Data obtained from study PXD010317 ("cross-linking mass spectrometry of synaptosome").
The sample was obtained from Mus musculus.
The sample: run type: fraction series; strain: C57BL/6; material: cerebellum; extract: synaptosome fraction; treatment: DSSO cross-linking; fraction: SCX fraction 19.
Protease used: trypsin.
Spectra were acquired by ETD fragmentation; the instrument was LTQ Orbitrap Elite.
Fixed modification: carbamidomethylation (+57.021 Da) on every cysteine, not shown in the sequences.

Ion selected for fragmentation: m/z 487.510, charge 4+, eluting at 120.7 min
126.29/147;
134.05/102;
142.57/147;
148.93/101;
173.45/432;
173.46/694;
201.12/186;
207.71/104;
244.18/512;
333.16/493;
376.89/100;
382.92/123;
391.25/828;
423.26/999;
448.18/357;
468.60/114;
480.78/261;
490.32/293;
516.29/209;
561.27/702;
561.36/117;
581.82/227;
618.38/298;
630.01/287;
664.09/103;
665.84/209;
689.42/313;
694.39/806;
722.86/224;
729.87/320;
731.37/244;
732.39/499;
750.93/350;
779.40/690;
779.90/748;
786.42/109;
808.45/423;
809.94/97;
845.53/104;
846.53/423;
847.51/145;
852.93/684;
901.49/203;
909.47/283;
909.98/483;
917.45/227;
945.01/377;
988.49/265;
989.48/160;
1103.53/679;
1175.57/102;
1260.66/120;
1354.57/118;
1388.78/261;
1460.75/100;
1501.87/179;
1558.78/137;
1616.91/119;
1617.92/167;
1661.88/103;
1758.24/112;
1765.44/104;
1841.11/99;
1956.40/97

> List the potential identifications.
EWDLKPMADRAQVFLK (confidence 0.99)

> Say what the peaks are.
244.18 z(2)
333.16 c(2)
391.25 z(3)
423.26 z(7)²⁺
448.18 c(3)
480.78 z(8)²⁺
490.32 z(4)
516.29 z(9)²⁺
561.27 c(4)
581.82 z(10)²⁺
618.38 z(5)
665.84 c(11)²⁺
689.42 z(6)
694.39 z(12)²⁺
729.87 c(12)²⁺
750.93 z(13)²⁺
779.40 c(13)²⁺
779.90 c(13)²⁺ iso1
786.42 c(6)
808.45 z(14)²⁺
845.53 z(7)
846.53 z(7)+H
852.93 c(14)²⁺
901.49 z(15)²⁺
909.47 c(15)²⁺
909.98 c(15)²⁺ iso1
917.45 c(7)
988.49 c(8)
1103.53 c(9)
1388.78 z(12)+H
1501.87 z(13)+H